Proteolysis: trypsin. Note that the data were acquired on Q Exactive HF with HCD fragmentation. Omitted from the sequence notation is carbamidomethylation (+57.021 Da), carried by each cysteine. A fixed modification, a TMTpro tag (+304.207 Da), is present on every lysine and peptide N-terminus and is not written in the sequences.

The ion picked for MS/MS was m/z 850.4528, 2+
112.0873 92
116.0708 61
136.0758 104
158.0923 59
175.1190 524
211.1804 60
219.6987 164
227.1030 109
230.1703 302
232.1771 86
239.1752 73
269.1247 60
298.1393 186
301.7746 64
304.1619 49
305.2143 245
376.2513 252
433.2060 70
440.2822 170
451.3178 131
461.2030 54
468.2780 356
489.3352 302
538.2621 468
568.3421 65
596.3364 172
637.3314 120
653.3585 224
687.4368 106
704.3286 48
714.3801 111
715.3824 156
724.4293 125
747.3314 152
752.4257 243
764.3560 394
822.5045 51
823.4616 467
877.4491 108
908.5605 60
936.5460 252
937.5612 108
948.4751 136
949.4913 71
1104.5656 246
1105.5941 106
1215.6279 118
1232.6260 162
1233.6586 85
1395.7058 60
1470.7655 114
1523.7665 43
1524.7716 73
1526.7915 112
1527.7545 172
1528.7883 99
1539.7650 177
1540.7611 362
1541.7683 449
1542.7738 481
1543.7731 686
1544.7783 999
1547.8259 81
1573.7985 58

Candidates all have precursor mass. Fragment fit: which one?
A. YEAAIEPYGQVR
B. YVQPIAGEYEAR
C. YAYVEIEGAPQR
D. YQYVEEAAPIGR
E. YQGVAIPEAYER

YQGVAIPEAYER (E).

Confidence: high
Explained peaks:
112.09: immonium R-NH3
136.08: immonium Y
158.09: y1-NH3
175.12: y1
298.14: int. PEA
304.16: y2
305.21: cleaved tag
440.28: a1
461.20: int. PEAY
468.28: b1
538.26: y4
568.34: a2
596.34: b2
653.36: b3
724.43: a4
747.33: y6-NH3
752.43: b4
764.36: y6
823.46: b5
877.45: y7
936.55: b6
948.48: y8
1104.57: y10
1232.63: y11